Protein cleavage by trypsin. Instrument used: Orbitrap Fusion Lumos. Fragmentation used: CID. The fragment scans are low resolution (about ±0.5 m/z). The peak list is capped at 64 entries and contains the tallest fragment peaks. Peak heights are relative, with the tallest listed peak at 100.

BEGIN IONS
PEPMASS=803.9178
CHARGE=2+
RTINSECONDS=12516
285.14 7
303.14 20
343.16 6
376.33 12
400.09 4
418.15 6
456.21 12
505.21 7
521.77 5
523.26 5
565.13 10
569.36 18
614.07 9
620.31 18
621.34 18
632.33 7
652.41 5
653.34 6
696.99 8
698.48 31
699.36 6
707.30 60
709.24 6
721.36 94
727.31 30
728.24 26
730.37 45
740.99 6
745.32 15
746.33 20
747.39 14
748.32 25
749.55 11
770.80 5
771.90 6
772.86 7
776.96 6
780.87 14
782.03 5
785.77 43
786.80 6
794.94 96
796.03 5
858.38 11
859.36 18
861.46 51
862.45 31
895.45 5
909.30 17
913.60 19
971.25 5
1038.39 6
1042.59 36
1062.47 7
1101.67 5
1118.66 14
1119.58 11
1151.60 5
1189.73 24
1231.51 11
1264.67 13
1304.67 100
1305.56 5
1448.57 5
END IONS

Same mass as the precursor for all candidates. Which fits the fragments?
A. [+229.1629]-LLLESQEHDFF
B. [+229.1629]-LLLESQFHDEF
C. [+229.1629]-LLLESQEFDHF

Answer C: [+229.1629]-LLLESQEFDHF.

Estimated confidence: high
Explained peaks: 303.14 (y(2)+) | 418.15 (y(3)+) | 565.13 (y(4)+) | 909.30 (y(7)+) | 1038.39 (y(8)+) | 1151.60 (y(9)+) | 1264.67 (y(10)+) | 343.16 (b(1)+) | 456.21 (b(2)+) | 569.36 (b(3)+) | 698.48 (b(4)+) | 913.60 (b(6)+) | 1042.59 (b(7)+) | 1189.73 (b(8)+) | 1304.67 (b(9)+) | 721.36 (b(10)++) | 285.14 (y(2)-H2O+) | 400.09 (y(3)-H2O+) | 895.45 (b(6)-H2O+) | 794.94 (precursor-H2O++) | 699.36 (b(4)+ 13C) | 1305.56 (b(9)+ 13C)